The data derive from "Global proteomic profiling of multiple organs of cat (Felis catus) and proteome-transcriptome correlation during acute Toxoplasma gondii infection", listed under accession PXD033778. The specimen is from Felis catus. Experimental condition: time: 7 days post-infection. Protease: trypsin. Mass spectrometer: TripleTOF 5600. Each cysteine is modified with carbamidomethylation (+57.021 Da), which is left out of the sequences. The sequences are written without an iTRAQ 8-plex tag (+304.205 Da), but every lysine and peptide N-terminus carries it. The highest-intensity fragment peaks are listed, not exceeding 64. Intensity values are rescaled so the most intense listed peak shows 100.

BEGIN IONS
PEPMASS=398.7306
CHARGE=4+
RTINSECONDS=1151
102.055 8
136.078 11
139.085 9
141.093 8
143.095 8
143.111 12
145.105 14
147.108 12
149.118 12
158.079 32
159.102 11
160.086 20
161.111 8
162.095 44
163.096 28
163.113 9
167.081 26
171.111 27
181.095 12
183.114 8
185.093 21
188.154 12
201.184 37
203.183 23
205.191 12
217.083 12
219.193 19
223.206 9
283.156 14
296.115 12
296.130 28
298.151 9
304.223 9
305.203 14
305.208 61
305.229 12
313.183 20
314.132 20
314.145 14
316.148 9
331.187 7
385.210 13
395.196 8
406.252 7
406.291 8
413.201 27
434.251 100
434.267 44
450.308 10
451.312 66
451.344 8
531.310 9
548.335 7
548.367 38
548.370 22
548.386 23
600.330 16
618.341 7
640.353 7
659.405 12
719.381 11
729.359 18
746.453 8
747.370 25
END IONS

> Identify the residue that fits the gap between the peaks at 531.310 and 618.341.
The gap comes to 87.031. The residue that fits is serine (S), residue mass 87.032.

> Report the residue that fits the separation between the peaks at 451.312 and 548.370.
A gap of 97.058 fits proline (P), residue mass 97.053.

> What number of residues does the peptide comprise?
9 residues.

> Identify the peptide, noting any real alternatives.
EPSEVPTPK (prob. 99%)

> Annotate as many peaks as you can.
[(434.251, "b1"), (451.312, "y1"), (413.201, "internal PSEV"), (747.370, "b4"), (548.370, "y2"), (314.132, "internal PSE"), (729.359, "b4-18"), (600.330, "b3-18"), (719.381, "a4"), (531.310, "b2"), (316.148, "internal SEV"), (102.055, "imm E"), (746.453, "y4"), (618.341, "b3"), (406.252, "a1")]

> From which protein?
High mobility group protein HMG-I/HMG-Y (HMGA1, A0ABI8AAX5), residues 99 to 107.